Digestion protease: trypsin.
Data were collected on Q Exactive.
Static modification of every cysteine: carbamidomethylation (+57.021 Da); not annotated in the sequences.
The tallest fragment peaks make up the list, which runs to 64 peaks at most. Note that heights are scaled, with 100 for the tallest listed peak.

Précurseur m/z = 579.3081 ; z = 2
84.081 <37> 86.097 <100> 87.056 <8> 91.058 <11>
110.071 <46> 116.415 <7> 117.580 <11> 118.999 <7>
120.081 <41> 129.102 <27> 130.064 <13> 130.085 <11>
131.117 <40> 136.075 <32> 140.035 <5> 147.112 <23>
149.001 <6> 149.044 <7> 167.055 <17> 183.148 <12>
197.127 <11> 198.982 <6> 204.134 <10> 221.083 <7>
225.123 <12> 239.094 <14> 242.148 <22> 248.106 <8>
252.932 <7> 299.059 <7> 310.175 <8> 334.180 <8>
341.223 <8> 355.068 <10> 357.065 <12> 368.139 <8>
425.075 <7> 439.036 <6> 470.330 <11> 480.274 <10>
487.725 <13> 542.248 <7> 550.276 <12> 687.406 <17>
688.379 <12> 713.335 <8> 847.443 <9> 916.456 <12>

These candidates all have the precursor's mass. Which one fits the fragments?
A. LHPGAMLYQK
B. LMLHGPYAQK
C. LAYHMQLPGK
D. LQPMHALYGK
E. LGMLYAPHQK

D - LQPMHALYGK.

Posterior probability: 99%
Fragment matches:
* 86.097 = immonium L/I
* 110.071 = immonium H
* 84.081 = immonium K-NH3
* 136.075 = immonium Y
* 129.102 = y1-H2O
* 147.112 = y1
* 242.148 = b2
* 225.123 = b2-NH3
* 550.276 = internal PMHAL
* 916.456 = y8
* 688.379 = y6
* 130.085 = y1-NH3
* 204.134 = y2
* 480.274 = y4
* 713.335 = internal PMHALY